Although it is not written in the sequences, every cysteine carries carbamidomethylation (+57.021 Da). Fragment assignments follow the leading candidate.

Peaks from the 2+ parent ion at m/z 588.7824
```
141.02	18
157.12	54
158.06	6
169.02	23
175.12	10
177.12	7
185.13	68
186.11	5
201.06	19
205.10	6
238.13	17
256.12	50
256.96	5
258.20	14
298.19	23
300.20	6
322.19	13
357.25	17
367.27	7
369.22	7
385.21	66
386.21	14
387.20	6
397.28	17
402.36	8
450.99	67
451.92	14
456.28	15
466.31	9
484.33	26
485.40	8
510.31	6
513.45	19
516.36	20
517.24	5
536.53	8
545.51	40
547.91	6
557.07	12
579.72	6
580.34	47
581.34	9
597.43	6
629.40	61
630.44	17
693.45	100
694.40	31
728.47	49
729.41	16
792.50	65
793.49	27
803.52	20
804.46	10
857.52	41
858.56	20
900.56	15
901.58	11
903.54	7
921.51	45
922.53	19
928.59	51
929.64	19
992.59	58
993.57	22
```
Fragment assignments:
| m/z | ion |
|---|---|
| 175.12 | y1 +R |
| 322.19 | y2 +M(ox) |
| 693.45 | y5 +IEE |
| 792.50 | y6 +V |
| 921.51 | y7 +E |
| 992.59 | y8 +A |
| 545.51 | y9^2+ +P |
| 185.13 | b2 +SP |
| 256.12 | b3 +A |
| 385.21 | b4 +E |
| 484.33 | b5 +V |
| 597.43 | b6 +I |
| 903.54 | y7-H2O |
| 536.53 | y9-H2O^2+ |
| 238.13 | b3-H2O |
| 367.27 | b4-H2O |
| 466.31 | b5-H2O |
| 357.25 | a4 |
| 456.28 | a5 |
| 157.12 | a2 or y1-H2O |
| 386.21 | b4 13C |
| 485.40 | b5 13C |
| 694.40 | y5 13C |
| 793.49 | y6 13C |
| 922.53 | y7 13C |
| 993.57 | y8 13C |
Best match: SPAEVIEEM(ox)R
Match confidence: almost certain
Alternatives: none
Explained intensity: 53%; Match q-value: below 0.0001; From protein: Uncharacterized protein (TGME49_259630, S8GC95); Precursor neutral mass: 1175.550 Da

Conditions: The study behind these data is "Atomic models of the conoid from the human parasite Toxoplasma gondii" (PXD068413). The sample under study is from Toxoplasma gondii. The protease here was trypsin. Source instrument: Orbitrap Eclipse. Fragment m/z values are accurate only to about 0.5.